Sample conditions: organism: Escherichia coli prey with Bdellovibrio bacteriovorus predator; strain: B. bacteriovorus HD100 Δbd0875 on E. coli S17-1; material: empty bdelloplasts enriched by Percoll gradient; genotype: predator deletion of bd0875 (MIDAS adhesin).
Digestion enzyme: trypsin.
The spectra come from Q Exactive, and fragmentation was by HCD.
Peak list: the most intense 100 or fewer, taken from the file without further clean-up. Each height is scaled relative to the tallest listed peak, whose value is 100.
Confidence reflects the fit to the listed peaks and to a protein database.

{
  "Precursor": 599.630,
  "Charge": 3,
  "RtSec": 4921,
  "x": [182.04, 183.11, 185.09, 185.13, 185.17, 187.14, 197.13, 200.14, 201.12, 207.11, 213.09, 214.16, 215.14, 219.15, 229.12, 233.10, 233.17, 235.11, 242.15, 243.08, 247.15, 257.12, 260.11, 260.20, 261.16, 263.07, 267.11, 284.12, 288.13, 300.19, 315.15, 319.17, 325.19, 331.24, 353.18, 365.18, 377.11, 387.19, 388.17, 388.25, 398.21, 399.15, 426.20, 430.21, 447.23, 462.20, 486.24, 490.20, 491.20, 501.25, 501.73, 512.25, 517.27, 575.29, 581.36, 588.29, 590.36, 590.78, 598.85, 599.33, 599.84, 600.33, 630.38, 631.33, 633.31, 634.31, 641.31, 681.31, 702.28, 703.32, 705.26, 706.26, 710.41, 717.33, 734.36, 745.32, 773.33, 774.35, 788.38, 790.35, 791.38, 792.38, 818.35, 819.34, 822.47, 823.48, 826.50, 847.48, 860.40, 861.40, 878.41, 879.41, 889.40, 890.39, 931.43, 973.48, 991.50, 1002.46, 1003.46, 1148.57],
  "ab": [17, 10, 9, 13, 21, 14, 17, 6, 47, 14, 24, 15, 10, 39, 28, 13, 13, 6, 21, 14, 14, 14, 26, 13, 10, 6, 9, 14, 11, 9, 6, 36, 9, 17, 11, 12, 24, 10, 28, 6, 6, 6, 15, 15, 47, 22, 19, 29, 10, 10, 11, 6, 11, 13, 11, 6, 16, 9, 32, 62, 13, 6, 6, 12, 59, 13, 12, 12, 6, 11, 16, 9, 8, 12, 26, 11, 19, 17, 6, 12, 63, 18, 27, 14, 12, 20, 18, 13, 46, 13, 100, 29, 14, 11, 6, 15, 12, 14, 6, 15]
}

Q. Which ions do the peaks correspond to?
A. 319.17 = y3, 447.23 = y4, 633.31 = y5, 734.36 = y6, 791.38 = y7, 878.41 = y8, 991.50 = y9, 260.11 = b2, 388.17 = b3, 501.25 = b4, 430.21 = y4-NH3, 717.33 = y6-NH3, 774.35 = y7-NH3, 387.19 = y7-H2O^2+, 860.40 = y8-H2O, 973.48 = y9-H2O, 243.08 = b2-NH3, 641.31 = b6-H2O, 788.38 = b7-H2O, 634.31 = y5 iso1, 792.38 = y7 iso1, 861.40 = y8-H2O iso1, 879.41 = y8 iso1

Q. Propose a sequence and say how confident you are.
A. MQQLASFLSGTWQSGR
Reliability: confident

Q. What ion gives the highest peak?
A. m/z 878.41 = y8; the last 8 residues (SGTWQSGR), charge 1+.

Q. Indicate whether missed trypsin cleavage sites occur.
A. No, none.